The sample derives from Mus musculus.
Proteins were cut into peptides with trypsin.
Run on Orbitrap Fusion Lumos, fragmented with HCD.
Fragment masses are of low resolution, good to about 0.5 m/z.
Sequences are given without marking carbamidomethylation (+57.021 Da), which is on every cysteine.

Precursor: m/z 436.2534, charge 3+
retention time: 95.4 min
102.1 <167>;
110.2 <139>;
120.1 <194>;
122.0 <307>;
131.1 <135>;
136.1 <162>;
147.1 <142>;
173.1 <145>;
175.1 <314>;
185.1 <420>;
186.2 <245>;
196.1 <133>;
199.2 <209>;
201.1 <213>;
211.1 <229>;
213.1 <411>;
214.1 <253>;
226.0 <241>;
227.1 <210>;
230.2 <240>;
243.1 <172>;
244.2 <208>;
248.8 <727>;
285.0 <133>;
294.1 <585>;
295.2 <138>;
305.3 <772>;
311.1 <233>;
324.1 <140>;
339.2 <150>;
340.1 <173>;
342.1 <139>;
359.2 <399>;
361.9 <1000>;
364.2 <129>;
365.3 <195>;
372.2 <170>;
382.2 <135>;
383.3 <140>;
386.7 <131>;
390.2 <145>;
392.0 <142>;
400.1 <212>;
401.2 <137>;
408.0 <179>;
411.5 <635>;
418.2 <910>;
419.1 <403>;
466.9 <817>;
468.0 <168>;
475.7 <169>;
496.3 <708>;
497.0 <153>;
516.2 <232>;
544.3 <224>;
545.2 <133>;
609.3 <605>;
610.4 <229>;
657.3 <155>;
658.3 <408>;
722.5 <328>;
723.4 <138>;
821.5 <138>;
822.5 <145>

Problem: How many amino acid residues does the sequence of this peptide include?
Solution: 11 residues.

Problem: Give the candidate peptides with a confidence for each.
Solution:
* ENLEVLLHLAR 99%

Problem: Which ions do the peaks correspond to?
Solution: 102.1 -> a_1 | 110.2 -> H immonium | 175.1 -> y_1 | 226.0 -> b_2-H2O | 244.2 -> b_2 | 248.8 -> y_4^2+ | 305.3 -> y_5^2+ | 340.1 -> b_3-NH3 | 359.2 -> y_3 | 361.9 -> y_6^2+ | 411.5 -> y_7^2+ | 475.7 -> y_8^2+ | 496.3 -> y_4 | 609.3 -> y_5 | 610.4 -> y_5 13C | 722.5 -> y_6 | 723.4 -> y_6 13C | 821.5 -> y_7

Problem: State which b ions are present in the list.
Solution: b2.